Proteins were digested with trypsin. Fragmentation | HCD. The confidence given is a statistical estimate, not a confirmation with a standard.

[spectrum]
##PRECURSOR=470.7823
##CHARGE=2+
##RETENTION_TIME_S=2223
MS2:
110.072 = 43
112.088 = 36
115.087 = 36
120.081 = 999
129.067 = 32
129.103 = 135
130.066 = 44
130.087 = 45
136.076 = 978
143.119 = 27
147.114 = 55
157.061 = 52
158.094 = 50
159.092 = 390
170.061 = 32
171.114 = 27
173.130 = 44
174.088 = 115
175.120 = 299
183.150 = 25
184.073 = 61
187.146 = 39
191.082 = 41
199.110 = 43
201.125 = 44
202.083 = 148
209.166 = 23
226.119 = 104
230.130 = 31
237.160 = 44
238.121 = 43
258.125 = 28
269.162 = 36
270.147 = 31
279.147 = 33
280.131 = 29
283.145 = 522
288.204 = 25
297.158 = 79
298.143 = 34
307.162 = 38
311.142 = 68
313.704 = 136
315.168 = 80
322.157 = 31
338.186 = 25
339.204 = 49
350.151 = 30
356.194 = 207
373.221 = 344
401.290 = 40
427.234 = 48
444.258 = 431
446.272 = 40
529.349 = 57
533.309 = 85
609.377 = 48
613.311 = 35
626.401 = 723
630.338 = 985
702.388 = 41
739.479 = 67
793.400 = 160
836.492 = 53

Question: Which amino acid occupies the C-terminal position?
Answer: Arginine (R)

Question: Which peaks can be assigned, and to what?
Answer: y1 175.120, y2 288.204, y3 401.290, y4 529.349, y5 626.401, y5^2 313.704, y6 739.479, b2 202.083, b3 315.168, y1-NH3 158.094, y5-NH3 609.377, b2-H2O 184.073, b3-H2O 297.158, b3-NH3 298.143, a2 174.088, int LPQ 339.204, imm. R-NH3 112.088

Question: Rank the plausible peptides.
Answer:
* NSLPQLLR (99%)
Another precursor seems to contribute: FYWAPTR (2+), giving b2 311.142, y3 373.221, y4 444.258, y5 630.338, y6 793.400